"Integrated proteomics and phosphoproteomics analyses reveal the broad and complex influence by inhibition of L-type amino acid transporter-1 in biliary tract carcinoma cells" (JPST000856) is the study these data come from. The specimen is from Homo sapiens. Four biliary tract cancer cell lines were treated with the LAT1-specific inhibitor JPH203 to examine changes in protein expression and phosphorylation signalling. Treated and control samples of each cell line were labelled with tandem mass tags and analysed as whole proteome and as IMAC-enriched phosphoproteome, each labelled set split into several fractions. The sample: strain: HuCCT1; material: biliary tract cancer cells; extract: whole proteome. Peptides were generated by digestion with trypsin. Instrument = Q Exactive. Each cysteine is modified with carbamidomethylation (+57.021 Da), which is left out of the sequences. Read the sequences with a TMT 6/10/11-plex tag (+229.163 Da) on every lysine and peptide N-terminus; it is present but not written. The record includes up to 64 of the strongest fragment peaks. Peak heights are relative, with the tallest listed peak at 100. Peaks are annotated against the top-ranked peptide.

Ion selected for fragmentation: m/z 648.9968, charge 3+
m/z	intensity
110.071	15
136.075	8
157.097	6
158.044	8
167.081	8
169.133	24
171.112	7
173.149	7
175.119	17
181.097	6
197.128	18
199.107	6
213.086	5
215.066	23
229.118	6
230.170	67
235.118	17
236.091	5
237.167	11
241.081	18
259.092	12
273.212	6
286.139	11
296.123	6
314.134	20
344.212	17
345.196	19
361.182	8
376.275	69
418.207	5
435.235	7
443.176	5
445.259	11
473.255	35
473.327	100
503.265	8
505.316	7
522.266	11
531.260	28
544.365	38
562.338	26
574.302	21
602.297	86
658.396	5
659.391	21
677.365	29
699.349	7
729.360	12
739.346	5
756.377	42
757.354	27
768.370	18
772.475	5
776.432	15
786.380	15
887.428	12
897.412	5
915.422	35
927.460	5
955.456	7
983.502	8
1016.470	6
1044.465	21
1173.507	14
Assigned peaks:
229.118 internal ID
230.170 tag ion
237.167 y2++
241.081 internal EE-H2O
259.092 internal EE
296.123 internal EPS-H2O
314.134 internal EPS
344.212 b1
376.275 y1
443.176 internal EEPS
445.259 a2
473.255 b2
473.327 y2
544.365 y3
574.302 a3
602.297 b3
659.391 y4
699.349 b4
768.370 b5-H2O
772.475 y5
786.380 b5
887.428 a6
897.412 b6-H2O
915.422 b6
1016.470 a7
1044.465 b7
1173.507 b8
Interpretation: NEEPSEEEIDAPK
How sure: 99%
Modified residues: only the fixed ones
Formula: C77[13C]8H135N17[15N]2O32
Share of listed intensity explained: 59%
Cleavages seen: 12 of 12
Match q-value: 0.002
Observed mass: 1943.969 Da
Order not fixed by the main ion series: none